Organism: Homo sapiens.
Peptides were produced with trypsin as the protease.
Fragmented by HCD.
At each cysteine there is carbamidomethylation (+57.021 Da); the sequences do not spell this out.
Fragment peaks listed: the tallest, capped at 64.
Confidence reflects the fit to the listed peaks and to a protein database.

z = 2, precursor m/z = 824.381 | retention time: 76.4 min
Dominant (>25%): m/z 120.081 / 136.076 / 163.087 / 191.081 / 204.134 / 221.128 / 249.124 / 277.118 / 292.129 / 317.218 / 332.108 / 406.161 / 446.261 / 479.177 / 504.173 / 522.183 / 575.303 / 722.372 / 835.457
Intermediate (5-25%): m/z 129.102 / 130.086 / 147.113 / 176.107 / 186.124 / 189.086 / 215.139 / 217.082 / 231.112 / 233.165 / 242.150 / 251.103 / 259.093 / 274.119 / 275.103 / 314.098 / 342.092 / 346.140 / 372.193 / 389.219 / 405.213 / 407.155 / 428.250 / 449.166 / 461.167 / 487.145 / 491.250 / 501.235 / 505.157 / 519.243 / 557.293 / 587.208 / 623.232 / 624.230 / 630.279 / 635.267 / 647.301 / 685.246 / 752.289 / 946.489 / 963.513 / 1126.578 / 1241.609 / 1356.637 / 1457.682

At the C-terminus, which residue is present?
That is lysine (K).

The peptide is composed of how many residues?
It has 13 residues.

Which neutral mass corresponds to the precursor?
M = (m/z − 1.00728) × 2 = 1646.747 Da.

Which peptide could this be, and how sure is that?
  [Carbamyl]-FTDDYQLFEELGK (high)

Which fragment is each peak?
163.087: a1, 120.081: F immonium, 204.134: y2, 332.108: internal-TDD, 317.218: y3, 722.372: y6, 191.081: b1, 446.261: y4, 575.303: y5, 835.457: y7, 136.076: Y immonium, 522.183: b4, 292.129: b2, 406.161: internal-FEE, 504.173: b4-18, 277.118: internal-FE, 249.124: internal-FE-28, 147.113: y1, 946.489: y8-17, 129.102: y1-18, 428.250: y4-18, 963.513: y8, 407.155: b3, 217.082: internal-TD, 519.243: internal-LFEE, 1126.578: y9, 259.093: internal-EE, 314.098: internal-TDD-18, 557.293: y5-18, 274.119: b2-18, 1356.637: y11, 130.086: y1-17, 242.150: internal-QL, 186.124: y2-18, 1241.609: y10, 405.213: internal-YQL, 1457.682: y12, 389.219: internal-QLF, 685.246: b5, 189.086: internal-TD-28

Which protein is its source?
Calcium/calmodulin-dependent protein kinase type II subunit gamma (CAMK2G, Q13555), residues 10 to 22.

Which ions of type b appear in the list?
b1, b2, b3, b4 and b5.

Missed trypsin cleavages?
The peptide contains none.

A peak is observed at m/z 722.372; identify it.
The peak at m/z 722.372 comes from y6, that is, the last 6 residues (FEELGK), charge 1+.